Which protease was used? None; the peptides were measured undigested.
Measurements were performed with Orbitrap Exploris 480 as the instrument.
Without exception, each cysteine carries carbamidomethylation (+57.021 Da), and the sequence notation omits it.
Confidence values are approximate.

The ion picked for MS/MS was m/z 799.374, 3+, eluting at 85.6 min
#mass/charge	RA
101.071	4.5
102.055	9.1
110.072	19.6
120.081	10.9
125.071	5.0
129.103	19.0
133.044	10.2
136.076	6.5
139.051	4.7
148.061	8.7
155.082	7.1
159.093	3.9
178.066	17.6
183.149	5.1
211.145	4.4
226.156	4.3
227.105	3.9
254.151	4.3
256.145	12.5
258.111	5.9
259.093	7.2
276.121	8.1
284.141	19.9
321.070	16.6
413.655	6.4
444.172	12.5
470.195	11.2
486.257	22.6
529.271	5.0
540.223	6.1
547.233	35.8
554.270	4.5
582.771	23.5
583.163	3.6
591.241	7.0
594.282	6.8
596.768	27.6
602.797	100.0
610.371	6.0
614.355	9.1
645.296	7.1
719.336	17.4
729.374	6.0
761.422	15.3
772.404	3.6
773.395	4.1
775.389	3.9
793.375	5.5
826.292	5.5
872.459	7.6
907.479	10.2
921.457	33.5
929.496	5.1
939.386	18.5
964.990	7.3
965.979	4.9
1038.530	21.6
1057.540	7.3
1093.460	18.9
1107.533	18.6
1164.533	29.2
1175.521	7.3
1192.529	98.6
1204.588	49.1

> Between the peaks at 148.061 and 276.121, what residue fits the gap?
A residue mass of 128.059, that of glutamine (Q), matches the observed gap of 128.060.

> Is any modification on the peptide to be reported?
Negative.

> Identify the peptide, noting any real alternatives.
CCFDSRIPGVPWCFKPLQE (near certain, 99%)

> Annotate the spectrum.
101.071  imm. Q
102.055  imm. E
120.081  imm. F
133.044  a1
148.061  y1
155.082  int PG
159.093  imm. W
183.149  int IP-CO
211.145  int IP
226.156  int KP
254.151  int PGV
256.145  int PW-CO
258.111  y2-H2O
259.093  y2-NH3
276.121  y2
284.141  int PW
321.070  b2
413.655  b6++
444.172  int PWC
470.195  b7++
486.257  y4
547.233  b9++
554.270  y8++
583.163  b4
591.241  int PWCF
594.282  y9-NH3++
596.768  b10++
602.797  y9++
614.355  y5
645.296  b11++
719.336  int PWCFK
729.374  y12++
761.422  y6
793.375  prec-H2O+++
826.292  b6
907.479  y15++
921.457  y7
939.386  b7
964.990  y16++
1038.530  y17++
1093.460  b9
1107.533  y8
1164.533  a10
1192.529  b10
1204.588  y9

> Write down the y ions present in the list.
y1, y2, y4, y5, y6, y7, y8, y9, y12, y15, y16 and y17.